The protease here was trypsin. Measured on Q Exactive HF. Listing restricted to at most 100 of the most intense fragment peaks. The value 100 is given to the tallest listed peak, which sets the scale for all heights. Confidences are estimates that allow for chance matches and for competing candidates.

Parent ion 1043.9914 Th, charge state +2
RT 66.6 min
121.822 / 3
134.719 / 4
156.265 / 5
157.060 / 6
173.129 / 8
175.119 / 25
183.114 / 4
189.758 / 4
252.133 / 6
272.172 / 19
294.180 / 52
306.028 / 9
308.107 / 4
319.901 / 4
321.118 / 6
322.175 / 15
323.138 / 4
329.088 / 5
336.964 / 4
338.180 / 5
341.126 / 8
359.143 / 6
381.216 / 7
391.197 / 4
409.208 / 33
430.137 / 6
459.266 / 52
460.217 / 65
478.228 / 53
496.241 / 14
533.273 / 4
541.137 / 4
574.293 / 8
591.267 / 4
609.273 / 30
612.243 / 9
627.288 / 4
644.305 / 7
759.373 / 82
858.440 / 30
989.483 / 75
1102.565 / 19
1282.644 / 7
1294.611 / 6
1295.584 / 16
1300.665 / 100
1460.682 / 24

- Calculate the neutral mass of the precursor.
  The expression (m/z − 1.00728) × 2 evaluates to 2085.968 Da.

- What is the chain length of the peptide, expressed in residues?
  19 residues.

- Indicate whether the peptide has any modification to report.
  Yes. Reportable: cyclisation to pyroglutamate on the N-terminus and carbamidomethylation on C7.

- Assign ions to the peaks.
  175.119: y1
459.266: y4
574.293: y5
759.373: y7
858.440: y8
989.483: y9
1102.565: y10
1300.665: y12
322.175: b3
409.208: b4
496.241: b5
1282.644: y12-H2O
391.197: b4-H2O
478.228: b5-H2O
609.273: b6-H2O
294.180: a3
381.216: a4

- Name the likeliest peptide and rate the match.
  [Gln->pyro-Glu]-QPLSSMC[Carbamidomethyl]PTIMVGQDGQVR
Certainty: near certain